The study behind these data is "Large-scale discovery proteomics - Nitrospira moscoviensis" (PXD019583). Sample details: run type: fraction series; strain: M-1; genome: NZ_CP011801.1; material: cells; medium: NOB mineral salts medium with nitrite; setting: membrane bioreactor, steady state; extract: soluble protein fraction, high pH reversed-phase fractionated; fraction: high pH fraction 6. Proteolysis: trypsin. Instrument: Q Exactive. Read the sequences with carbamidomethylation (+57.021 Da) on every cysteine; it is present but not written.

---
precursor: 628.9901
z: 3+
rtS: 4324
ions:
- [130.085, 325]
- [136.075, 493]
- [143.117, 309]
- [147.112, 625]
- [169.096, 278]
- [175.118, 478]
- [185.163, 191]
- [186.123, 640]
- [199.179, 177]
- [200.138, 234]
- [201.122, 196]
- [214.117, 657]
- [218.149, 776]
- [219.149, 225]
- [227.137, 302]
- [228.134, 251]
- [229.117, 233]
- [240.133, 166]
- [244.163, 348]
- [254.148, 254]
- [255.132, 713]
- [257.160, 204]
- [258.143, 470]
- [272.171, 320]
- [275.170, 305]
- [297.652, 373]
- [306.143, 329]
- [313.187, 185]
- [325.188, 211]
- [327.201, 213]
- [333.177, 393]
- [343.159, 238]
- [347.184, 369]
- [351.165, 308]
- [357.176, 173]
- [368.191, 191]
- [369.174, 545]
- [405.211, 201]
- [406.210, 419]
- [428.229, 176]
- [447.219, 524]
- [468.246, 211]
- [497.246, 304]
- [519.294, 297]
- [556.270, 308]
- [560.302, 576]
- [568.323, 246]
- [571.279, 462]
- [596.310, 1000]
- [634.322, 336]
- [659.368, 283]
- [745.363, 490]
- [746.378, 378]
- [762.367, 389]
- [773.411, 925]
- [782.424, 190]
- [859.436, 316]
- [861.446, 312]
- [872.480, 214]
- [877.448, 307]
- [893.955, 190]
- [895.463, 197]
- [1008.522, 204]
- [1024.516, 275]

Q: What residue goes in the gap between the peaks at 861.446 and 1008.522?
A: Spacing 147.076 -> phenylalanine (F), residue mass 147.068.

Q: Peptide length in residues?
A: Residue count: 17.

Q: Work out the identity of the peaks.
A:
y1 +K	147.11
y2 +Q	275.17
y3 +M	406.21
y4 +L	519.29
y5 +D	634.32
y7 +VQ	861.45
y8 +F	1008.52
b6	596.31
b7++ +P	347.18
b9 +PS	877.45
b10 +F	1024.52
y1-NH3	130.09
y2-H2O	257.16
y2-NH3	258.14
b9-H2O	859.44
internal-VQD	343.16
internal-QDL	357.18

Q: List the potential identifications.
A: VN(deam)GRPAPPSFVQDLMQK
Estimated probability: 0.90

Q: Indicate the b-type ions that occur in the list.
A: b6, b7, b9 and b10.

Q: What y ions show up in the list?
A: y1, y2, y3, y4, y5, y7 and y8.

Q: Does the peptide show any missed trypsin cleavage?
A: None were missed.

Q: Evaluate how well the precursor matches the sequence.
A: Using the theoretical m/z of 628.9927, one obtains an error of -4.2 ppm.